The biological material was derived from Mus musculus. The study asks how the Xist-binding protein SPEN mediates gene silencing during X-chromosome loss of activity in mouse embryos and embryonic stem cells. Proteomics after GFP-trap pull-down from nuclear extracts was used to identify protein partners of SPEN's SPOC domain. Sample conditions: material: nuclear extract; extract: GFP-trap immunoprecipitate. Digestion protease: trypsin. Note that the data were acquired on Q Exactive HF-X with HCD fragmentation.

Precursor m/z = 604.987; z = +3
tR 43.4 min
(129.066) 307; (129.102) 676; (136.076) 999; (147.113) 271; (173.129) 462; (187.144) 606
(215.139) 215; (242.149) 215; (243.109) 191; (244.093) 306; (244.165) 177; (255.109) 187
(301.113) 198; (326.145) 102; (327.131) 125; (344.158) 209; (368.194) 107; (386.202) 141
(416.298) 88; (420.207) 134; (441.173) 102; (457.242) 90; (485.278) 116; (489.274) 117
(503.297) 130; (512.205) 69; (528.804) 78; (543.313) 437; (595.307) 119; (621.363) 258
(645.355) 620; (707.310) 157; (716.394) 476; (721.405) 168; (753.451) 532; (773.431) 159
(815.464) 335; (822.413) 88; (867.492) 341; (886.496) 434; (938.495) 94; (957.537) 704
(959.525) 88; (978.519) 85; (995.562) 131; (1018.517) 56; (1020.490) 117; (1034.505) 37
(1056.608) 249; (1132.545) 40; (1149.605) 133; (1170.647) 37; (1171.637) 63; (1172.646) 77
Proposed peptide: AGDGASAGGLVAAVAPKGSEK
P(correct): 99%
Modified residues: none | Monoisotopic mass: 1811.9377 Da | Intensity explained: 43% | Bonds covered: 12 of 20 | Stretches of unproven order: A1-G2, S6-L10, P16-K17, G18-E20
Fragment assignments: b2+ at 129.066; y1-H2O+ at 129.102; y1+ at 147.113; int VAA at 242.149; b3+ at 244.093; b4+ at 301.113; y4+ at 420.207; b6-H2O+ at 441.173; b7-H2O+ at 512.205; y11++ at 528.804; y6+ at 645.355; y7+ at 716.394; y16++ at 721.405; y8+ at 815.464; y9+ at 886.496; y10+ at 957.537; y11+ at 1056.608
Apparently also in the isolation window: TLQNPLPTTPK, 2+, precursor 605.34. Ions: b2+ at 215.139; y2+ at 244.165; b4+ at 457.242; y5+ at 543.313; y7+ at 753.451; y8+ at 867.492